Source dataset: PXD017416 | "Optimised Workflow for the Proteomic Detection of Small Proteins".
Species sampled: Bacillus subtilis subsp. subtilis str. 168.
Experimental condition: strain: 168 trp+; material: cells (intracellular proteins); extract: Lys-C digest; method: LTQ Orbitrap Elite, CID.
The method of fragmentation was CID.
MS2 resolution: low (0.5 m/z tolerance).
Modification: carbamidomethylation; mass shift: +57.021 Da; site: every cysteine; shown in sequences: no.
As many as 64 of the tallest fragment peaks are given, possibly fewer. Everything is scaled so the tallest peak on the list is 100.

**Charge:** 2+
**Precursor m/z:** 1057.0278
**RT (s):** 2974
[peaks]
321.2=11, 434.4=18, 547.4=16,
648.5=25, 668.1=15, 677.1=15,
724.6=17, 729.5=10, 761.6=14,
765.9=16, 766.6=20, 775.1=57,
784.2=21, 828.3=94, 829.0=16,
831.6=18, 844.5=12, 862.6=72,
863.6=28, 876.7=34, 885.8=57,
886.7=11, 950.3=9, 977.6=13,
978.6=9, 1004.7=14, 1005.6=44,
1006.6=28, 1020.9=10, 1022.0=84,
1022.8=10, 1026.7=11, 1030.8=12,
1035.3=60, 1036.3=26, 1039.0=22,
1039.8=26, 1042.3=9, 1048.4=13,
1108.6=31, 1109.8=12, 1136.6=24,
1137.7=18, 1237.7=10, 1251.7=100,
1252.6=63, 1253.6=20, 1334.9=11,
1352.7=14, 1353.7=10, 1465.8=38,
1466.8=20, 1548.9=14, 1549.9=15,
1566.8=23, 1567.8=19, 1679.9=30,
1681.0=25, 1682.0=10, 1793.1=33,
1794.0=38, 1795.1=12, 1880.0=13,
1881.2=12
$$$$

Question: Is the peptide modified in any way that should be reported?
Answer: No reportable modification.

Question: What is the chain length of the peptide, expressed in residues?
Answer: Length: 18 residues.

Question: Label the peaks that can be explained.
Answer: 321.2 y3, 434.4 y4, 547.4 y5, 648.5 y6, 761.6 y7, 862.6 y8, 1108.6 y10, 1237.7 y11, 828.3 y14²⁺, 885.8 y15²⁺, 950.3 y16²⁺, 729.5 b6, 1005.6 b8, 1136.6 b9, 1251.7 b10, 1352.7 b11, 677.1 b11²⁺, 1465.8 b12, 1566.8 b13, 1679.9 b14, 1793.1 b15, 1880.0 b16, 844.5 y8-H2O, 876.7 b7 or y15-H2O²⁺, 977.6 y9 or a8, 1048.4 p-H2O²⁺, 863.6 y8 iso1, 1006.6 b8 iso1, 1109.8 y10 iso1, 1137.7 b9 iso1, 1252.6 b10 iso1, 1353.7 b11 iso1, 1466.8 b12 iso1, 1567.8 b13 iso1, 1681.0 b14 iso1, 1794.0 b15 iso1, 1881.2 b16 iso1

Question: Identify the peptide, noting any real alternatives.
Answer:
#1 TLEDRNFEMDTLTLLSSK	0.99

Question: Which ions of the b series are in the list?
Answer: b6, b8, b9, b10, b11, b12, b13, b14, b15 and b16.